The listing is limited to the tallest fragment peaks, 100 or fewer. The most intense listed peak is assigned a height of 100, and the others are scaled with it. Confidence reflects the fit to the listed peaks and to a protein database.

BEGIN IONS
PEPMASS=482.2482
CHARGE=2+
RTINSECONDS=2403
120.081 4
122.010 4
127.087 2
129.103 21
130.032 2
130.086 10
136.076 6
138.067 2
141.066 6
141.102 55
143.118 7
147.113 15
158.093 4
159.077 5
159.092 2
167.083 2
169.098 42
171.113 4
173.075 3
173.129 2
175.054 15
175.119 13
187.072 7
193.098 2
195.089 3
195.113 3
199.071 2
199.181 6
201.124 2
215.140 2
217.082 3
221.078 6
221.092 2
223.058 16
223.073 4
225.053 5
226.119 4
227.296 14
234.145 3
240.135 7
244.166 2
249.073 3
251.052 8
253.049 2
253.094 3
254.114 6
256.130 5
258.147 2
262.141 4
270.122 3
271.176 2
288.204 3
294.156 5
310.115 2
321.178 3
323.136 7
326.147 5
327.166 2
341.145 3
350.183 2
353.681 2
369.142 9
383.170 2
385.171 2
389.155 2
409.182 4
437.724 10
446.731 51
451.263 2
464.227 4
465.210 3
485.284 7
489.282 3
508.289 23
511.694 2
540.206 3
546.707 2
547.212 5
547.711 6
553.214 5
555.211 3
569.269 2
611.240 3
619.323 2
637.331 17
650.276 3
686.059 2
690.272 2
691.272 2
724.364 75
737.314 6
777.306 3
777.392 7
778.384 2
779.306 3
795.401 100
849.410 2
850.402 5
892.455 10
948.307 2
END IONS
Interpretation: APASEGYLR
Conf.: almost certain
Runners-up: n/a
Mods: none | Calculated monoisotopic mass: 962.4821 Da | Precursor mass error: -0.3 ppm | Bond coverage: 8 of 8 | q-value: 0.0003 | Source protein: F17A17.37 protein (ATHA2-1, Q9SFB1) | Location: 22-30 | Observed mass: 962.482 Da
Fragment ions:
y(1)+	175.119
y(2)+	288.204
y(3)+	451.263
y(4)+	508.289
y(5)+	637.331
y(6)+	724.364
y(7)+	795.401
y(8)+	892.455
y(8)++	446.731
b(2)+	169.098
b(3)+	240.135
b(4)+	327.166
y(1)-NH3+	158.093
y(2)-NH3+	271.176
y(5)-H2O+	619.323
y(6)-H2O++	353.681
y(7)-H2O+	777.392
y(8)-H2O++	437.724
a(2)+	141.102
int AS-H2O	141.066
int AS	159.077
int EG	187.072
int GY-CO	193.098
int SE-H2O	199.071
int SE	217.082
int GY	221.092
int PAS	256.130
int PASE	385.171
imm(Y)	136.076

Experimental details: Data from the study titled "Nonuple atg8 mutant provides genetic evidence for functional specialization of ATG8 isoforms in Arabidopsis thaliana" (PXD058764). The sample was obtained from Arabidopsis thaliana. Sample details: strain: Col-0; material: seedlings, 7-day-old; extract: streptavidin pull-down of biotinylated proteins, on-bead trypsin digest. The peptides result from digestion with trypsin. Spectra were recorded on Orbitrap Exploris 480 using HCD fragmentation.